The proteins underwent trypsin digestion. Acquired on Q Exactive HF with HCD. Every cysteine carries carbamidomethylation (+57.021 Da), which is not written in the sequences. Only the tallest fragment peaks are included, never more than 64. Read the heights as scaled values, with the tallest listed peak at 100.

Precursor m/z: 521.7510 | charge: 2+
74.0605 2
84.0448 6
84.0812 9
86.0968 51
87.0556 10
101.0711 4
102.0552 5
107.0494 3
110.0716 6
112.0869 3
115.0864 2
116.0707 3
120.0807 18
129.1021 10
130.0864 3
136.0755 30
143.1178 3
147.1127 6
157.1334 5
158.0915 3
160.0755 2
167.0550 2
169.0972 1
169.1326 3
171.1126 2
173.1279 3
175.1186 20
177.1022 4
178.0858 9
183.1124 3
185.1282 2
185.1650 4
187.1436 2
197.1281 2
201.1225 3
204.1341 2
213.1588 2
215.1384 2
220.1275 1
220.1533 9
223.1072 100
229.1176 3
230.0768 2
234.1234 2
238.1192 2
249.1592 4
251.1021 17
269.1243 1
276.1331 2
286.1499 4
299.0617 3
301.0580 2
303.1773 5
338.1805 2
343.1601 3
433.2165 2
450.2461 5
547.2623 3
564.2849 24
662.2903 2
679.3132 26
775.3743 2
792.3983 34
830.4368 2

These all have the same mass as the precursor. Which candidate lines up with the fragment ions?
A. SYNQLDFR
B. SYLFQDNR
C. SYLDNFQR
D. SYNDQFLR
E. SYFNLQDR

Answer: C (SYLDNFQR). Matches among the b and y ions: 3 for A, 4 for B, 7 for C, 3 for D and 3 for E.

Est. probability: 0.99
Annotation: 84.0448 is Q-NH3 immonium, 86.0968 is L/I immonium, 87.0556 is N immonium, 101.0711 is Q immonium, 112.0869 is R-NH3 immonium, 120.0807 is F immonium, 136.0755 is Y immonium, 158.0915 is y1-NH3, 175.1186 is y1, 201.1225 is internal LD-CO, 223.1072 is a2, 229.1176 is internal LD, 230.0768 is internal DN, 251.1021 is b2, 276.1331 is internal FQ, 286.1499 is y2-NH3, 303.1773 is y2, 343.1601 is internal LDN, 433.2165 is y3-NH3, 450.2461 is y3, 547.2623 is y4-NH3, 564.2849 is y4, 662.2903 is y5-NH3, 679.3132 is y5, 775.3743 is y6-NH3, 792.3983 is y6